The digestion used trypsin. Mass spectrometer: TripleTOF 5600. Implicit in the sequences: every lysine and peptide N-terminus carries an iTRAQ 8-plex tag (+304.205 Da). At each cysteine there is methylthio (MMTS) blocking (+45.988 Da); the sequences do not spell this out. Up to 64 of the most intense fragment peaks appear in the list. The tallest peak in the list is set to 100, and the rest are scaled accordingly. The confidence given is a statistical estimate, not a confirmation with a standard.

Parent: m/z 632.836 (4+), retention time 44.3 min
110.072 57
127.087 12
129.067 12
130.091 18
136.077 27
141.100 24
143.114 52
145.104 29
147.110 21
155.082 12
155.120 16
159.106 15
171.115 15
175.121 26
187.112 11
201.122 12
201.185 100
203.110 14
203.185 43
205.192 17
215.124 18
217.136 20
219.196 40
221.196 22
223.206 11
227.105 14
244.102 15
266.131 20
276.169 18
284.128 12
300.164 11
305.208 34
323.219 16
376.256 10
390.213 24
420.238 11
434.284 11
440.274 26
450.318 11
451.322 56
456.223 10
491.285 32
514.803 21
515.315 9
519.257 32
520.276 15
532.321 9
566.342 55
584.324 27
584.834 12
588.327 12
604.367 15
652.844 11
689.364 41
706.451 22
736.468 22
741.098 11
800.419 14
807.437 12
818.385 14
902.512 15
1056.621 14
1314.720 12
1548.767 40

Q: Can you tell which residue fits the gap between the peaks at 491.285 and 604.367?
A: They sit 113.082 apart, and that matches leucine or isoleucine (L/I) (residue mass 113.084).

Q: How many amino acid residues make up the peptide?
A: 20 amino acid residues.

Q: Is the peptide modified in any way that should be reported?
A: No modification to report.

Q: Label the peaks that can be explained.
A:
  110.072 imm(H)
  175.121 y1
  276.169 y2
  284.128 internal-EGP
  390.213 y3
  491.285 b2
  519.257 y4
  584.324 b8²⁺
  604.367 b3
  689.364 y6
  807.437 b12²⁺
  1314.720 b9

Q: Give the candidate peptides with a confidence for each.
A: EGILGQHQFLEGPEGIENTR (0.90)

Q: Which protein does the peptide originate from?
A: Integrin alpha-2 (ITGA2, P17301), residues 534 to 553.